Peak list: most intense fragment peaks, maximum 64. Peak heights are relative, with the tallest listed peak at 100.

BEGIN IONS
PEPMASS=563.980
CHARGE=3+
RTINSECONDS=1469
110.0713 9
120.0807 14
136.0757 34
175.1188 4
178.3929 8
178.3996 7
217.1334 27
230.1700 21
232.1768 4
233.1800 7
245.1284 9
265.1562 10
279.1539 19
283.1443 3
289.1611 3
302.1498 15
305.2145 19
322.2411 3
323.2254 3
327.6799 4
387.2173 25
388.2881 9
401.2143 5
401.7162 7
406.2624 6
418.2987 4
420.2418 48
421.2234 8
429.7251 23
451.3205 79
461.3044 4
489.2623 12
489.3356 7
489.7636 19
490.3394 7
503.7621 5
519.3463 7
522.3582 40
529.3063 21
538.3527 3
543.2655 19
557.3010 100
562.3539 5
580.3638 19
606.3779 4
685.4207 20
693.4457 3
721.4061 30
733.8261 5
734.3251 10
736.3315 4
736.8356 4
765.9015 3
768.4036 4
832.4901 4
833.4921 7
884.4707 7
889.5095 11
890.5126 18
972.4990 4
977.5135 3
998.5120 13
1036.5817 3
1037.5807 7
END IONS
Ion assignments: 110.07 is Imm-H, 120.08 is Imm-F, 136.08 is Imm-Y, 217.13 is int. PF-28, 245.13 is int. PF, 279.15 is b2^2, 302.15 is int. PFG, 305.21 is tag ion, 327.68 is b3^2, 401.21 is b4^2, 420.24 is b1, 429.73 is b5^2, 451.32 is y1, 522.36 is y2, 529.31 is a2, 557.30 is b2, 685.42 is y3, 832.49 is y4, 889.51 is y5, 1036.58 is y6
Shortlist:
1. [TMTpro]-DHPFGFYAK[TMTpro]: confident
Elemental formula: C69[13C]14H118N14[15N]4O19 | Calculated monoisotopic mass: 1688.9172 Da | Share of listed intensity explained: 58% | Backbone bonds with an ion: 8 of 8 | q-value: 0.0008 | From protein: SUMO-conjugating enzyme UBC9 (UBC9, P50623) | Residues the ladder does not order: none

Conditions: The sample was taken from Saccharomyces cerevisiae. Conditions of this sample: strain: W303; material: cells; genotype: wild type; medium: YEPD (yeast extract, peptone, glucose); method: TMT isobaric labelling. Protease: trypsin. Fragmentation: HCD.